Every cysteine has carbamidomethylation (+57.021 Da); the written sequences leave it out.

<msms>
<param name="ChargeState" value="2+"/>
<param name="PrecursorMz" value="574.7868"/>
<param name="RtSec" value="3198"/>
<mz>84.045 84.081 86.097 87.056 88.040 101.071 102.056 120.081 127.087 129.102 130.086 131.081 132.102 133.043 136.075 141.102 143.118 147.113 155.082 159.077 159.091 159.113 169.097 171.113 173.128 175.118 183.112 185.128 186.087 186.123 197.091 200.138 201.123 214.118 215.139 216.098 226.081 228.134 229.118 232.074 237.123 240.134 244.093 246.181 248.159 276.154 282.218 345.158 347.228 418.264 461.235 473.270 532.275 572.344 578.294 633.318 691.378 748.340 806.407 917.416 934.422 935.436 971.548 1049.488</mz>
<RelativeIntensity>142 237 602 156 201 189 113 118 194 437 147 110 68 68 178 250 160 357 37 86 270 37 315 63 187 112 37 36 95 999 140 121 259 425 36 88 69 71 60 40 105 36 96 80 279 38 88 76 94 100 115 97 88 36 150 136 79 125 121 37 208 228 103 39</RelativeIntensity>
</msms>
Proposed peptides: {"VNEDLCAVTK": "very high, 99%"}
Elemental formula: C47H81N13O18S
Mass error: +4.1 ppm
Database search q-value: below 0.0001
Protein match: Titin isoform X1 (ttn.1, A0AC58GHJ4)
Precursor neutral mass: 1147.559 Da
Assigned peaks: [(84.045, "immonium E-H2O"), (84.081, "immonium K-NH3"), (86.097, "immonium L/I"), (87.056, "immonium N"), (88.040, "immonium D"), (102.056, "immonium E"), (129.102, "y1-H2O"), (130.086, "y1-NH3"), (133.043, "immonium C(cam)"), (147.113, "y1"), (186.123, "a2"), (197.091, "b2-NH3"), (214.118, "b2"), (248.159, "y2"), (345.158, "int(LCA)"), (347.228, "y3"), (418.264, "y4"), (578.294, "y5"), (691.378, "y6"), (806.407, "y7"), (1049.488, "y9")]

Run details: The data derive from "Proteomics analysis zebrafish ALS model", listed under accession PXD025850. The sample originates from Danio rerio. Sample conditions: material: whole larvae; time: 6 days post fertilization. Digestion enzyme: trypsin. Recorded on Q Exactive.